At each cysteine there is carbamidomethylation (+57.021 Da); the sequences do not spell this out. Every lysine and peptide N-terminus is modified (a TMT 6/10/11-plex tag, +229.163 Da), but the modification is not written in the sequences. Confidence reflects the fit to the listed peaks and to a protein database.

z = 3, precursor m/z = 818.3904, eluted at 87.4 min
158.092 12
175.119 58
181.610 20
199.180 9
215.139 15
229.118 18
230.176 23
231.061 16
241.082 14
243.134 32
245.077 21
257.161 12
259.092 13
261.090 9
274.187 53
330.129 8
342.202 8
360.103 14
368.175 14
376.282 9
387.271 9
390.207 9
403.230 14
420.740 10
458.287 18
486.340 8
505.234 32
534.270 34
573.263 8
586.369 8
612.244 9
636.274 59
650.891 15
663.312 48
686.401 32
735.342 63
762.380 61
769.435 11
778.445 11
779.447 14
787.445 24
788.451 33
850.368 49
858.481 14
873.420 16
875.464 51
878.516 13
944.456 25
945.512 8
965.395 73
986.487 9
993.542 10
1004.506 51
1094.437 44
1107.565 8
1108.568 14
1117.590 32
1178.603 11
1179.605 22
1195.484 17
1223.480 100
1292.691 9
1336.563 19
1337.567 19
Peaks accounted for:
175.119  y1+
274.187  y2+
403.230  y3+
534.270  y4+
663.312  y5+
762.380  y6+
875.464  y7+
1004.506  y8+
1117.590  y9+
390.207  b1+
505.234  b2+
636.274  b3+
735.342  b4+
850.368  b5+
965.395  b6+
1094.437  b7+
1223.480  b8+
1336.563  b9+
158.092  y1-NH3+
257.161  y2-NH3+
986.487  y8-H2O+
1195.484  a8+
215.139  internal EL-CO
229.118  internal VE
231.061  internal DD
241.082  internal EE-H2O
243.134  internal EL
245.077  internal DE
259.092  internal EE
261.090  internal EM
330.129  internal VDD
342.202  internal ELV
360.103  internal DDE
1337.567  b9+ isotope
Best match: CDMVDDEELLELVEMEVR
Chance of being right: 99%
Error: +4.9 ppm | Intensity explained: 71% | Bond coverage: 17 of 17 | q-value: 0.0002 | From protein: Elongation factor Tu (tufA, P0A6N3) | Protein's organism: Escherichia coli | Observed mass: 2452.149 Da | Stretches of unproven order: none

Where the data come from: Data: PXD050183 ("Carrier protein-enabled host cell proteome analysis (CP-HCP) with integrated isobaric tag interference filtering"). Sampled organism(s): Escherichia coli. Cleavage enzyme: trypsin. Data were collected with HCD fragmentation on Orbitrap Fusion.